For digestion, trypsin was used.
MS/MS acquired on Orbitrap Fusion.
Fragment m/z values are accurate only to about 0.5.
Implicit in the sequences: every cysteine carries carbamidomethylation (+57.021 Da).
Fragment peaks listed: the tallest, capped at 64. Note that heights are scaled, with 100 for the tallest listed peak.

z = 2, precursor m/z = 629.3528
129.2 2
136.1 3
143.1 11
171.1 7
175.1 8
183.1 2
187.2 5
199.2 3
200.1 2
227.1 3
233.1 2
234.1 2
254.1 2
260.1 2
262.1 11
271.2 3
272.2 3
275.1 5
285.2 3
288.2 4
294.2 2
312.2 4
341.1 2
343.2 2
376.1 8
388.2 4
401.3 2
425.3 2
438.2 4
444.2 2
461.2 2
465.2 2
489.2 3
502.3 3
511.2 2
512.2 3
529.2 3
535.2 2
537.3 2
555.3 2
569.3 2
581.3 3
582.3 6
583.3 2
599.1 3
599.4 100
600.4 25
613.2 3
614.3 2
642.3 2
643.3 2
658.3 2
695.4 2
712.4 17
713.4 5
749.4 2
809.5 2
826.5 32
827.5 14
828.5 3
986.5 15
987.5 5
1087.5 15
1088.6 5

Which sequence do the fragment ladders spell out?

Precursor neutral mass is 1256.691 Da (m/z 629.3528, charge state 2+).

y series, reading in from the C-terminus, initial value water plus a proton (19.018):
y1 175.1: +156.1 = R
y2 288.2: +113.1 = L/I
y3 401.3: +113.1 = L/I
y4 502.3: +101.0 = T
y5 599.4: +97.1 = P
y6 712.4: +113.0 = L/I
y7 826.5: +114.1 = N
y8 986.5: +160.0 = C(+57.02)
y9 1087.5: +101.0 = T
From the last y ion up to MH+: 170.2 = possibly A + V, or G + L/I (order not shown)

b series from the N-terminal end, starting value H+ (1.007):
b2 171.1: +170.1 = possibly A + V, or G + L/I (order not shown)
b3 272.2: +101.1 = T

Reading, N- to C-terminus: <gap 170.1>TCNLPTLLR (unresolved stretches are given as masses). I and L are not distinguished.

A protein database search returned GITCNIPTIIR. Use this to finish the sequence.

170.1 = GI (calculated 170.106)
Whole peptide: calculated 1256.691 Da, measured 1256.691.

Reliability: 99%
Peaks accounted for:
175.1,y1+
288.2,y2+
401.3,y3+
502.3,y4+
599.4,y5+
712.4,y6+
826.5,y7+
986.5,y8+
1087.5,y9+
171.1,b2+
272.2,b3+
271.2,y2-NH3+
581.3,y5-H2O+
582.3,y5-NH3+
695.4,y6-NH3+
809.5,y7-NH3+
254.1,b3-H2O+
529.2,b5-NH3+
642.3,b6-NH3+
143.1,a2+
583.3,y5-NH3+ isotope
600.4,y5+ isotope
713.4,y6+ isotope
827.5,y7+ isotope
987.5,y8+ isotope
1088.6,y9+ isotope